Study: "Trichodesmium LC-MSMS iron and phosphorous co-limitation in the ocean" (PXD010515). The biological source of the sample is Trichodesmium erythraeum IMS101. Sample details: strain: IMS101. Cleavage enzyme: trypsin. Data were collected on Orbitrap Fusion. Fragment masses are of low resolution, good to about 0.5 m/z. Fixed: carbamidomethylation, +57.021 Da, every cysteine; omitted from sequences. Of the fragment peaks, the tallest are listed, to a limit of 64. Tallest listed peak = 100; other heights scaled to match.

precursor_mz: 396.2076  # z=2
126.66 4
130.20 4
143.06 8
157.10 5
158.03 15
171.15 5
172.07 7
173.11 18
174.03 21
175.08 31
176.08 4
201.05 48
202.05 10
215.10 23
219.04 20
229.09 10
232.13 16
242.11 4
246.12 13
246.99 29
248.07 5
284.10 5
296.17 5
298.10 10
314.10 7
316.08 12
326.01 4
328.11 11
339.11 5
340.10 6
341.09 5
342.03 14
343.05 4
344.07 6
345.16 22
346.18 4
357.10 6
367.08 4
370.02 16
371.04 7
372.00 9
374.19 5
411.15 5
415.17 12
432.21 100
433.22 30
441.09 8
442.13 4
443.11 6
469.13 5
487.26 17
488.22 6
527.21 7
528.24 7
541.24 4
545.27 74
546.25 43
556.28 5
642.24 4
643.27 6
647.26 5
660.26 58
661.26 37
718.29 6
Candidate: MDISIGR - confident
Modifications: none | Calculated monoisotopic mass: 790.4007 Da | Mass error: -0.1 ppm | Bonds covered: 6 of 6 | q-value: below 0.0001 | From protein: IMP dehydrogenase (Tery_3304, Q10ZB4) | Residues: 1-7 | Protein's organism: Trichodesmium erythraeum
Peak annotations:
126.66 4 <?>
130.20 4 <?>
143.06 8 <?>
157.10 5 <y1-H2O>
158.03 15 <y1-NH3>
171.15 5 <?>
172.07 7 <?>
173.11 18 <?>
174.03 21 <?>
175.08 31 <y1>
176.08 4 <?>
201.05 48 <?>
202.05 10 <?>
215.10 23 <y2-NH3>
219.04 20 <a2>
229.09 10 <b2-H2O>
232.13 16 <y2>
242.11 4 <?>
246.12 13 <?>
246.99 29 <b2>
248.07 5 <?>
284.10 5 <?>
296.17 5 <?>
298.10 10 <?>
314.10 7 <?>
316.08 12 <?>
326.01 4 <?>
328.11 11 <y3-NH3>
339.11 5 <?>
340.10 6 <?>
341.09 5 <?>
342.03 14 <b3-H2O>
343.05 4 <?>
344.07 6 <?>
345.16 22 <y3>
346.18 4 <?>
357.10 6 <?>
367.08 4 <?>
370.02 16 <?>
371.04 7 <?>
372.00 9 <?>
374.19 5 <?>
411.15 5 <?>
415.17 12 <y4-NH3>
432.21 100 <y4>
433.22 30 <y4 isotope>
441.09 8 <?>
442.13 4 <?>
443.11 6 <?>
469.13 5 <?>
487.26 17 <?>
488.22 6 <?>
527.21 7 <y5-H2O>
528.24 7 <?>
541.24 4 <?>
545.27 74 <y5>
546.25 43 <?>
556.28 5 <?>
642.24 4 <y6-H2O>
643.27 6 <y6-NH3>
647.26 5 <?>
660.26 58 <y6>
661.26 37 <?>
718.29 6 <?>